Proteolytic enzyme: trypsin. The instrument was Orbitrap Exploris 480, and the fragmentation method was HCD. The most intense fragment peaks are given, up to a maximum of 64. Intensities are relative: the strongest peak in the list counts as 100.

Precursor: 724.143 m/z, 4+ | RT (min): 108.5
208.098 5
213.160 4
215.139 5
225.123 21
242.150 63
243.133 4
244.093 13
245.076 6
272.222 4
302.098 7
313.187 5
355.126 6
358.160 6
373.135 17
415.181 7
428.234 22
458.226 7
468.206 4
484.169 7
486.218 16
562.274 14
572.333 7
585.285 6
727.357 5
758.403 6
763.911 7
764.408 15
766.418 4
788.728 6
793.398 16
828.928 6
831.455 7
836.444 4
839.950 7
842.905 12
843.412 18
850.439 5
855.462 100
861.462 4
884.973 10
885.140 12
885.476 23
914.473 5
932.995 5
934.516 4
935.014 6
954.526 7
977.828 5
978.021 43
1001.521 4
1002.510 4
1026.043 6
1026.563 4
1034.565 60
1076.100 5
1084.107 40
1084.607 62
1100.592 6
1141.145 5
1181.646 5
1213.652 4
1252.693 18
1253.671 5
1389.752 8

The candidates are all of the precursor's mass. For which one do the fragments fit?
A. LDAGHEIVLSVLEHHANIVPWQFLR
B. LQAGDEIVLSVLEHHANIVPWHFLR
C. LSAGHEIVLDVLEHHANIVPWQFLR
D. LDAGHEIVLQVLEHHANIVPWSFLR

B = LQAGDEIVLSVLEHHANIVPWHFLR.

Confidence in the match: 0.99
Assignments: int. IV = 213.160, int. EI-CO = 215.139, b2-NH3 = 225.123, b2 = 242.150, int. EI = 243.133, int. AGD = 244.093, int. DE = 245.076, int. GDE = 302.098, b3 = 313.187, int. DEI = 358.160, int. AGDE = 373.135, int. GDEI = 415.181, y6^2 = 428.234, b5-NH3 = 468.206, y4 = 572.333, b7 = 727.357, y5 = 758.403, y12^2 = 763.911, y6 = 855.462, y14^2 = 884.973, y15^2 = 934.516, y15^2 iso1 = 935.014, y7 = 954.526, y16^2 = 978.021, y17-NH3^2 = 1026.043, y17^2 = 1034.565, y18^2 = 1084.107, y18^2 iso1 = 1084.607, y9 = 1181.646, y10 = 1252.693, y21-H2O^2 = 1253.671, y11 = 1389.752